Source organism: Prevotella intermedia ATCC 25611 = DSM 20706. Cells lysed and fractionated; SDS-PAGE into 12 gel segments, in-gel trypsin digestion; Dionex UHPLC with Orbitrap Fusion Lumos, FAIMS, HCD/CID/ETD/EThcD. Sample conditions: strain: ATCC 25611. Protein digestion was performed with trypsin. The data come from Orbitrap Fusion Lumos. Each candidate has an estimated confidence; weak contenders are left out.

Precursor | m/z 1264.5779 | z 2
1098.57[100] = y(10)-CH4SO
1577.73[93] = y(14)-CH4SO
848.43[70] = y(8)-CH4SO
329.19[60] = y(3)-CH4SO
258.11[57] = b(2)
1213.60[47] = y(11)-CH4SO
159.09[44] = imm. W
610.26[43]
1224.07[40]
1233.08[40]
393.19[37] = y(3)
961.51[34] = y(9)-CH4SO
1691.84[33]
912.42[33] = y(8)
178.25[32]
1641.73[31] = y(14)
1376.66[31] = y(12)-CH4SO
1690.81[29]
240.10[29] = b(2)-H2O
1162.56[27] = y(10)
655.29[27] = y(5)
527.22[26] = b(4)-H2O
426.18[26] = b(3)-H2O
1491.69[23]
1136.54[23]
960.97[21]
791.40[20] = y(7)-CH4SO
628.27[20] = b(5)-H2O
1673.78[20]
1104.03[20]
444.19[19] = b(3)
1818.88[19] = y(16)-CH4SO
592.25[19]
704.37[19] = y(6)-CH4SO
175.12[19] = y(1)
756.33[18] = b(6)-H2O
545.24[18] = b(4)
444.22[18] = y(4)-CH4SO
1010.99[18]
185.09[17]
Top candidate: EQWTTQISNYDHLGSIFDAM[Oxidation]R 0.99
Modifications: oxidation on M20
Formula: C110H162N30O37S
Calculated mass: 2527.1438 Da
Backbone bonds with an ion: 9 of 20